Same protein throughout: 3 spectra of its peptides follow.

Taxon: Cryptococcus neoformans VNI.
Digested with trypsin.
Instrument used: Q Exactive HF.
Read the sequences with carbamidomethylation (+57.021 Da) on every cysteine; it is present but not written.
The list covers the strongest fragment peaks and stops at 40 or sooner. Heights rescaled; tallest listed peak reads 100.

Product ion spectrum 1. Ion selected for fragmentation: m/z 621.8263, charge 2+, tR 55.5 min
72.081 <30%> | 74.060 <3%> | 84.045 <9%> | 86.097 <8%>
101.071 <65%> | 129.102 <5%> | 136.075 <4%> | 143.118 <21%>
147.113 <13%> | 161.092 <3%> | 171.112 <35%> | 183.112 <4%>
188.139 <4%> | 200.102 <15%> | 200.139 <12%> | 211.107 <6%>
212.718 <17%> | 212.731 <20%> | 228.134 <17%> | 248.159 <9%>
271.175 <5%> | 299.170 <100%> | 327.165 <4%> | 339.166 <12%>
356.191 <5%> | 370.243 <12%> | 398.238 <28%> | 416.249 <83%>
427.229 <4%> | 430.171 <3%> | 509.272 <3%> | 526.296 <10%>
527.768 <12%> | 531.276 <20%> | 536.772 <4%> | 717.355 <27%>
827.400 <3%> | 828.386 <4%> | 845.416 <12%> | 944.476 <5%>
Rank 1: VAQVQWDPATK, 99%
Explained peaks:
72.081 <30%> [Imm-V] | 74.060 <3%> [Imm-T] | 84.045 <9%> [Imm-Q-NH3] | 86.097 <8%> [?]
101.071 <65%> [Imm-Q] | 129.102 <5%> [y1-H2O] | 136.075 <4%> [?] | 143.118 <21%> [a2]
147.113 <13%> [y1] | 161.092 <3%> [?] | 171.112 <35%> [b2] | 183.112 <4%> [?]
188.139 <4%> [?] | 200.102 <15%> [int AQ] | 200.139 <12%> [int QV-CO] | 211.107 <6%> [?]
212.718 <17%> [?] | 212.731 <20%> [?] | 228.134 <17%> [int QV] | 248.159 <9%> [y2]
271.175 <5%> [a3] | 299.170 <100%> [b3] | 327.165 <4%> [?] | 339.166 <12%> [?]
356.191 <5%> [int QVQ] | 370.243 <12%> [a4] | 398.238 <28%> [b4] | 416.249 <83%> [y4]
427.229 <4%> [int AQVQ] | 430.171 <3%> [int QWD] | 509.272 <3%> [b5-NH3] | 526.296 <10%> [b5]
527.768 <12%> [y9-H2O^2] | 531.276 <20%> [y5] | 536.772 <4%> [y9^2] | 717.355 <27%> [y6]
827.400 <3%> [b7] | 828.386 <4%> [y7-NH3] | 845.416 <12%> [y7] | 944.476 <5%> [y8]

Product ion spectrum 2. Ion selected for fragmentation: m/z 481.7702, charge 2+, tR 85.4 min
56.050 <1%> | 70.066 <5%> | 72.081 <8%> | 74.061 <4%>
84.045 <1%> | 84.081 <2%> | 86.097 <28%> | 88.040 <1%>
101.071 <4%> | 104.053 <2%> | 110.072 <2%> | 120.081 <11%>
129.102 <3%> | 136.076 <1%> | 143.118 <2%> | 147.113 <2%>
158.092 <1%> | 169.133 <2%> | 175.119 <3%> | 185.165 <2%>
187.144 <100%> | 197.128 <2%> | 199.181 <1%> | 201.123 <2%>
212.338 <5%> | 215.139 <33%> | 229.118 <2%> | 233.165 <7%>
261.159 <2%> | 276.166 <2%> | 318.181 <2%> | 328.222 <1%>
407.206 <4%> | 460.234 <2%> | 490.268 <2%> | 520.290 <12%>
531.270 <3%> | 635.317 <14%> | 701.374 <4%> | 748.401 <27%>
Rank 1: TIIDLMTR, 99%
Explained peaks:
56.050 <1%> [?] | 70.066 <5%> [?] | 72.081 <8%> [?] | 74.061 <4%> [a1]
84.045 <1%> [?] | 84.081 <2%> [?] | 86.097 <28%> [Imm-L/I] | 88.040 <1%> [Imm-D]
101.071 <4%> [?] | 104.053 <2%> [Imm-M] | 110.072 <2%> [?] | 120.081 <11%> [?]
129.102 <3%> [?] | 136.076 <1%> [?] | 143.118 <2%> [?] | 147.113 <2%> [?]
158.092 <1%> [y1-NH3] | 169.133 <2%> [?] | 175.119 <3%> [y1] | 185.165 <2%> [?]
187.144 <100%> [a2] | 197.128 <2%> [b2-H2O] | 199.181 <1%> [?] | 201.123 <2%> [int ID-CO]
212.338 <5%> [?] | 215.139 <33%> [b2] | 229.118 <2%> [int ID] | 233.165 <7%> [?]
261.159 <2%> [?] | 276.166 <2%> [y2] | 318.181 <2%> [?] | 328.222 <1%> [b3]
407.206 <4%> [y3] | 460.234 <2%> [?] | 490.268 <2%> [?] | 520.290 <12%> [y4]
531.270 <3%> [?] | 635.317 <14%> [y5] | 701.374 <4%> [?] | 748.401 <27%> [y6]

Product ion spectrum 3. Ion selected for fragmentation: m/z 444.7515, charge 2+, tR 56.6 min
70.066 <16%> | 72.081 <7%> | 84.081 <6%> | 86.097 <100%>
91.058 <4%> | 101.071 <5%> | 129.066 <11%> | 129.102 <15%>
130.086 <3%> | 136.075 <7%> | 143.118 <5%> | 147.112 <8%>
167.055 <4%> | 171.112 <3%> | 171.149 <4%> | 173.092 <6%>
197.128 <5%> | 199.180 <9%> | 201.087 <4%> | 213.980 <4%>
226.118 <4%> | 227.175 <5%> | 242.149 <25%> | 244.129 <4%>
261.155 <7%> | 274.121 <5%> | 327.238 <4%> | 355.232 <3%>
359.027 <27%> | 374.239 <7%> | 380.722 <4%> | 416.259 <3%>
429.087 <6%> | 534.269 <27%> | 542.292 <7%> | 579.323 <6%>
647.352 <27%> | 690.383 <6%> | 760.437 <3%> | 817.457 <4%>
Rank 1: AGLLCLNK, 99%
Explained peaks:
70.066 <16%> [?] | 72.081 <7%> [?] | 84.081 <6%> [Imm-K-NH3] | 86.097 <100%> [Imm-L/I]
91.058 <4%> [?] | 101.071 <5%> [a2] | 129.066 <11%> [b2] | 129.102 <15%> [y1-H2O]
130.086 <3%> [y1-NH3] | 136.075 <7%> [?] | 143.118 <5%> [int GL-CO] | 147.112 <8%> [y1]
167.055 <4%> [?] | 171.112 <3%> [int GL] | 171.149 <4%> [?] | 173.092 <6%> [?]
197.128 <5%> [?] | 199.180 <9%> [int LL-CO] | 201.087 <4%> [?] | 213.980 <4%> [?]
226.118 <4%> [?] | 227.175 <5%> [int LL] | 242.149 <25%> [b3] | 244.129 <4%> [y2-NH3]
261.155 <7%> [y2] | 274.121 <5%> [int LC] | 327.238 <4%> [a4] | 355.232 <3%> [b4]
359.027 <27%> [?] | 374.239 <7%> [y3] | 380.722 <4%> [y6^2] | 416.259 <3%> [?]
429.087 <6%> [?] | 534.269 <27%> [y4] | 542.292 <7%> [?] | 579.323 <6%> [?]
647.352 <27%> [y5] | 690.383 <6%> [?] | 760.437 <3%> [y6] | 817.457 <4%> [y7]

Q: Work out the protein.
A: ATP-citrate synthase (CNAG_04640, J9W0K1).

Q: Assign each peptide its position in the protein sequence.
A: VAQVQWDPATK (39-49), AGLLCLNK (84-91), TIIDLMTR (365-372).

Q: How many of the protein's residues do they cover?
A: Sequence coverage: 27/1149 residues, 2%.